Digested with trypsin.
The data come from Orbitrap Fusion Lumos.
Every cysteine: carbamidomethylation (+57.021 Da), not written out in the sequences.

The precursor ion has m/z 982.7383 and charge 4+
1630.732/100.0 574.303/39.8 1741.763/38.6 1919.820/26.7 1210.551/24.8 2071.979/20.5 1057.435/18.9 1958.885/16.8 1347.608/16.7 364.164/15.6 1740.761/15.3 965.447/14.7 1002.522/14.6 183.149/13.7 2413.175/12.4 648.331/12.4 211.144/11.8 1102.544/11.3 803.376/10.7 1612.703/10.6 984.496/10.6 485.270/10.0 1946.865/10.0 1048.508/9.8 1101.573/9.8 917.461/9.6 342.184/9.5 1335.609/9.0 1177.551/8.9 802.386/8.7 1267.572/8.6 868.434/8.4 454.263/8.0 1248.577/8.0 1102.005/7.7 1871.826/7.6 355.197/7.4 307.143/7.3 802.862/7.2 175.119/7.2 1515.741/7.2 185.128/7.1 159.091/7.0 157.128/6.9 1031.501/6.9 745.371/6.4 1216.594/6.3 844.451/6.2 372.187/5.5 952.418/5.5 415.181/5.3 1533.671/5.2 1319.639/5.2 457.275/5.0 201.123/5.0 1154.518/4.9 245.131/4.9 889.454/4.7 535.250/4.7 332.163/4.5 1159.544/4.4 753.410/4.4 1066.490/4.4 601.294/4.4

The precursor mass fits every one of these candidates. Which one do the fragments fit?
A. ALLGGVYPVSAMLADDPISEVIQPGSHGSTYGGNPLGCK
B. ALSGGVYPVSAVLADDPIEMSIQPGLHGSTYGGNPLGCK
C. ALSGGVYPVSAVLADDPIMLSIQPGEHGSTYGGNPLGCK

Pick C, ALSGGVYPVSAVLADDPIMLSIQPGEHGSTYGGNPLGCK. The b and y ions that match come to 10 for A, 18 for B and 22 for C.

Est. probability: 99%
What each peak is: 307.14 y(2) | 364.16 y(3) | 574.30 y(5) | 745.37 y(7) | 802.39 y(8) | 965.45 y(9) | 1066.49 y(10) | 1210.55 y(12) | 1347.61 y(13) | 1533.67 y(15) | 1630.73 y(16) | 1958.89 y(19) | 2071.98 y(20) | 1102.01 y(21)^2+ | 2413.18 y(23) | 185.13 b(2) | 485.27 b(6) | 648.33 b(7) | 844.45 b(9) | 1002.52 b(11) | 1101.57 b(12) | 1515.74 b(16) | 1612.70 y(16)-H2O | 1740.76 y(17)-H2O | 1741.76 y(17)-NH3 | 984.50 b(11)-H2O | 457.28 a(6) | 183.15 int(PI-CO) | 201.12 int(LS) | 211.14 int(PI) | 245.13 int(IM) | 332.16 int(MLS) | 342.18 int(PIM) | 355.20 int(PVSA) | 415.18 int(LADD) | 454.26 int(PVSAV)